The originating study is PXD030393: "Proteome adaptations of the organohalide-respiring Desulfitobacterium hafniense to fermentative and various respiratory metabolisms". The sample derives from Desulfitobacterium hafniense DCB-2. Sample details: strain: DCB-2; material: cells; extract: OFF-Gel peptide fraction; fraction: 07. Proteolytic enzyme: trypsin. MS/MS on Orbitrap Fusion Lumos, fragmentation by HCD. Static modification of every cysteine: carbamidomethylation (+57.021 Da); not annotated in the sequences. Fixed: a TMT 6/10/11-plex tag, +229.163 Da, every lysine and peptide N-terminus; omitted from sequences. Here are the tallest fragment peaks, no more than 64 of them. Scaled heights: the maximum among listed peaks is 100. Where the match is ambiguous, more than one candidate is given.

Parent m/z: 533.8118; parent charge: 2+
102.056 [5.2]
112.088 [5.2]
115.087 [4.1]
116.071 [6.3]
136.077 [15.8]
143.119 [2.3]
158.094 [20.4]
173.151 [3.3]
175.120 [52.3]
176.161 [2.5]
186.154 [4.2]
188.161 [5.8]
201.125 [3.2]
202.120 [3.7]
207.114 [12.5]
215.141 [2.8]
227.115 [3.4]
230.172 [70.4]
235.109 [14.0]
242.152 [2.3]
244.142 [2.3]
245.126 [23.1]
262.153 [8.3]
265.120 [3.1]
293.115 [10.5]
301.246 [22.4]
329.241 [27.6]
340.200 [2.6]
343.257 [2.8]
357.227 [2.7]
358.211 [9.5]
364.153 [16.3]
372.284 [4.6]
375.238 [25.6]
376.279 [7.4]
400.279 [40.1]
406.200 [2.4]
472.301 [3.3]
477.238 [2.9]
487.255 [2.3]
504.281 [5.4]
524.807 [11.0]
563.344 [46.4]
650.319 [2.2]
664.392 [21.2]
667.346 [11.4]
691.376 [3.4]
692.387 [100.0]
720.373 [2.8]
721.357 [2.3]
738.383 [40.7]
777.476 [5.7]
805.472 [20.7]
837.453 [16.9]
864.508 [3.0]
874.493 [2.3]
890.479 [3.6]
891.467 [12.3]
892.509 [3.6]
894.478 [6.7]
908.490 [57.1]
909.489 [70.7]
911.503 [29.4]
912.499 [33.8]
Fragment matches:
- 102.056: E immonium
- 112.088: R-NH3 immonium
- 136.077: Y immonium
- 158.094: y1-NH3
- 175.120: y1
- 201.125: internal LS
- 207.114: internal AY-CO
- 230.172: whole tag
- 235.109: internal AY
- 244.142: y2-H2O
- 245.126: y2-NH3
- 262.153: y2
- 265.120: internal YE-CO
- 293.115: internal YE
- 301.246: a1
- 329.241: b1
- 357.227: y3-H2O
- 358.211: y3-NH3
- 364.153: internal AYE
- 372.284: a2
- 375.238: y3
- 400.279: b2
- 406.200: internal YEL
- 477.238: internal AYEL
- 487.255: y4-NH3
- 504.281: y4
- 524.807: precursor-H2O^2
- 563.344: b3
- 650.319: y5-NH3
- 664.392: a4
- 667.346: y5
- 692.387: b4
- 720.373: y6-H2O
- 721.357: y6-NH3
- 738.383: y6
- 777.476: a5
- 805.472: b5
- 864.508: a6
- 874.493: b6-H2O
- 892.509: b6
Possible sequences: {"VAYELSR": "99%"}
Modified residues: only the fixed ones; Theoretical neutral mass: 1065.6021 Da; Precursor mass error: +6.5 ppm; Backbone bonds with an ion: 6 of 6; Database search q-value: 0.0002; From protein: Glycerol-3-phosphate dehydrogenase [NAD(P)+] (gpsA, Q24VA4); Position in protein: 285-291